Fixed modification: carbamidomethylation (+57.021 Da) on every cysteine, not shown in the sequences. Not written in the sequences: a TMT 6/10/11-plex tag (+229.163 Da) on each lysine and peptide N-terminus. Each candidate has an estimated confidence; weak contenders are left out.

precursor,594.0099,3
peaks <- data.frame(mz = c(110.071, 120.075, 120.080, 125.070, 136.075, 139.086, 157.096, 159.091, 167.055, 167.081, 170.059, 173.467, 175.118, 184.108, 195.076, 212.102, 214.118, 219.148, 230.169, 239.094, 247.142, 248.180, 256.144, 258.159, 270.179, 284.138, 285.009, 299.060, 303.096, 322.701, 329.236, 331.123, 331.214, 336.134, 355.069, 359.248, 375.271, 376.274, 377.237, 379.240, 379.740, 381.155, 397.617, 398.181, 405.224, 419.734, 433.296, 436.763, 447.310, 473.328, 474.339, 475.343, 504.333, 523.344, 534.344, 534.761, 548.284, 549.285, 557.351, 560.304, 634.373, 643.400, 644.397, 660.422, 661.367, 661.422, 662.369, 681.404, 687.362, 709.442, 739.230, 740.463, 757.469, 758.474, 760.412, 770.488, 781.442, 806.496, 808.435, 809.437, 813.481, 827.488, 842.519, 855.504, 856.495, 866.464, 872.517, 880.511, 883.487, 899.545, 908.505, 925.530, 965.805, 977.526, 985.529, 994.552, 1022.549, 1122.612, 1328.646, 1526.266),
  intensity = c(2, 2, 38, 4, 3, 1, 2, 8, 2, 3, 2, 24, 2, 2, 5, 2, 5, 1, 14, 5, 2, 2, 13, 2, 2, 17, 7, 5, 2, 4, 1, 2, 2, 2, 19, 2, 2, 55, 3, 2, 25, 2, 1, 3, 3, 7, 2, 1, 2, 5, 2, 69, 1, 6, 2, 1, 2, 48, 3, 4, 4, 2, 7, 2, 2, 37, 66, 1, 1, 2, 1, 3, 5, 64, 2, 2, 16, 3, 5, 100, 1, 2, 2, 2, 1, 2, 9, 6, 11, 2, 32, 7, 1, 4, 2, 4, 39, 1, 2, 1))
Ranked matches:
  FGDIFVNPWVK (99%)
Molecular formula: C82[13C]8H132N16[15N]2O19
Intensity explained: 77%
Bonds covered: 9 of 10
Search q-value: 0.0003
Species: Chaetomium thermophilum
Measured neutral mass: 1779.008 Da
Order not shown by the fragments: G2-D3
Marked peaks: {"Imm-F": 120.080, "Imm-W": 159.091, "int. NP-CO": 184.108, "int. NP": 212.102, "int. VN": 214.118, "int. FV-CO": 219.148, "intact tag": 230.169, "int. FV": 247.142, "int. PW-CO": 256.144, "int. PW": 284.138, "y3-NH3^2+": 322.701, "y3^2+": 331.214, "y1-NH3": 359.248, "y1": 376.274, "b1": 377.237, "y4^2+": 379.740, "int. NPW": 398.181, "y5^2+": 436.763, "y2": 475.343, "b3": 549.285, "a4": 634.373, "y3-NH3": 644.397, "y3": 661.422, "b4": 662.369, "y4-H2O": 740.463, "y4": 758.474, "a5": 781.442, "b5": 809.437, "y5": 872.517, "a6": 880.511, "b6": 908.505, "a7": 994.552, "b7": 1022.549}

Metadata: The biological material was derived from Thermochaetoides thermophila. Protease for the digest: trypsin. Instrument used: Q Exactive Plus. Fragmentation used: HCD.